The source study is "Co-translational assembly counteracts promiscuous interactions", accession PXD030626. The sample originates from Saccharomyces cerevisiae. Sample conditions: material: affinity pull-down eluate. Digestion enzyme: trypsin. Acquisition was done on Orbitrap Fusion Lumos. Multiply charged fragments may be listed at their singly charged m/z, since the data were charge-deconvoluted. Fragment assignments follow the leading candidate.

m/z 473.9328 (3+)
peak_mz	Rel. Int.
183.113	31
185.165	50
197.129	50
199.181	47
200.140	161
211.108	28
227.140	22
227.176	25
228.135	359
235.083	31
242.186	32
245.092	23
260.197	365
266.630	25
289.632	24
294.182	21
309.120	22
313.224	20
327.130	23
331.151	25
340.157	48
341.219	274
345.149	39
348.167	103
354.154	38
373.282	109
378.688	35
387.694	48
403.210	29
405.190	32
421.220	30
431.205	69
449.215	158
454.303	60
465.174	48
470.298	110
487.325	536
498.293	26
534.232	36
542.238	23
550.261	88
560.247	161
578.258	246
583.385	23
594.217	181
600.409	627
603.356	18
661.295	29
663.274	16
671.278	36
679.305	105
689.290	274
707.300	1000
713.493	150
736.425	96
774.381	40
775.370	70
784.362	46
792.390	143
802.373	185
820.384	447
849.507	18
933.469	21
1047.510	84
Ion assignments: 183.113: a2+, 199.181: LL-CO internal, 200.140: LN-CO internal, 211.108: b2+, 227.176: LL internal, 228.135: LN internal, 235.083: N(-nh3)H internal, 242.186: y2-H2O+, 260.197: y2+, 289.632: b5++, 341.219: LLN internal, 345.149: b6-H2O++, 348.167: b3+, 354.154: b6++, 373.282: y3+, 421.220: a4+, 431.205: b4-H2O+, 449.215: b4+, 454.303: LLNI internal, 465.174: N(-nh3)HTE internal, 470.298: y4-NH3+, 487.325: y4+, 550.261: a5+, 560.247: b5-H2O+, 578.258: b5+, 583.385: y5-NH3+, 600.409: y5+, 679.305: a6+, 689.290: b6-H2O+, 707.300: b6+, 713.493: y6+, 792.390: a7+, 802.373: b7-H2O+, 820.384: b7+, 933.469: b8+, 1047.510: b9+
Shortlist:
1. IN(-nh3)HTEELLNILK, probability 70%
Neutral mass: 1418.777 Da